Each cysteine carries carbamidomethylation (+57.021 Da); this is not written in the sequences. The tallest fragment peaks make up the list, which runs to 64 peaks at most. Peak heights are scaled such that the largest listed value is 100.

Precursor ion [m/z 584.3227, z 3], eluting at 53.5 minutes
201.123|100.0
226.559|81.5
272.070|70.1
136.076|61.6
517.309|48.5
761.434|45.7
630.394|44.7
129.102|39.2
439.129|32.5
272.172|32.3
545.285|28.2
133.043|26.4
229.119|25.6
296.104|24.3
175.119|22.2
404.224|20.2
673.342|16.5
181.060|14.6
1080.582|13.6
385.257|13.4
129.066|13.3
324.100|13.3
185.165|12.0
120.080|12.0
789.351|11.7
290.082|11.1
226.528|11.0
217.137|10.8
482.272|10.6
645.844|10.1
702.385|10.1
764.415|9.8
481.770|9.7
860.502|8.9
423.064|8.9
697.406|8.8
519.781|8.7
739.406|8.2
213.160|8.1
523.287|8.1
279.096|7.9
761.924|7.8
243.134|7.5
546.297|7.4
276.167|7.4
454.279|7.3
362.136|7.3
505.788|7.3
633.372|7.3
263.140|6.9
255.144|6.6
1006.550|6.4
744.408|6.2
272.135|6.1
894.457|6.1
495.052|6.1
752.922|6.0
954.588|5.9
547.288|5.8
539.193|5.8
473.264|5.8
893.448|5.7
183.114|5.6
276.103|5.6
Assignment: DLEGKKGYVMILQTR
How sure: low
Other possibilities: DIEGKKGYVMILQTR (low)
The I/L forms fit the peaks equally well.
What each peak is, taking the likeliest candidate:
201.123|100.0 "a2"
226.559|81.5 "?"
272.070|70.1 "?"
136.076|61.6 "imm. Y"
517.309|48.5 "y4"
761.434|45.7 "y6"
630.394|44.7 "y5"
129.102|39.2 "?"
439.129|32.5 "?"
272.172|32.3 "?"
545.285|28.2 "?"
133.043|26.4 "?"
229.119|25.6 "b2"
296.104|24.3 "?"
175.119|22.2 "y1"
404.224|20.2 "y3"
673.342|16.5 "?"
181.060|14.6 "?"
1080.582|13.6 "y9"
385.257|13.4 "?"
129.066|13.3 "?"
324.100|13.3 "?"
185.165|12.0 "?"
120.080|12.0 "?"
789.351|11.7 "?"
290.082|11.1 "?"
226.528|11.0 "?"
217.137|10.8 "?"
482.272|10.6 "?"
645.844|10.1 "?"
702.385|10.1 "?"
764.415|9.8 "?"
481.770|9.7 "?"
860.502|8.9 "y7"
423.064|8.9 "?"
697.406|8.8 "y12++"
519.781|8.7 "?"
739.406|8.2 "?"
213.160|8.1 "?"
523.287|8.1 "?"
279.096|7.9 "?"
761.924|7.8 "y13++"
243.134|7.5 "?"
546.297|7.4 "?"
276.167|7.4 "y2"
454.279|7.3 "?"
362.136|7.3 "?"
505.788|7.3 "?"
633.372|7.3 "?"
263.140|6.9 "b5-H2O++"
255.144|6.6 "?"
1006.550|6.4 "?"
744.408|6.2 "y6-NH3"
272.135|6.1 "?"
894.457|6.1 "?"
495.052|6.1 "?"
752.922|6.0 "y13-H2O++"
954.588|5.9 "?"
547.288|5.8 "?"
539.193|5.8 "?"
473.264|5.8 "?"
893.448|5.7 "?"
183.114|5.6 "?"
276.103|5.6 "?"

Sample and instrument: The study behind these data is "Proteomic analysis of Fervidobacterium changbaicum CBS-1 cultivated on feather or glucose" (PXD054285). Origin (species): Fervidobacterium changbaicum. Conditions of this sample: strain: CBS-1; genome: CP026721. Digestion: trypsin. Instrument of acquisition: Orbitrap Exploris 480.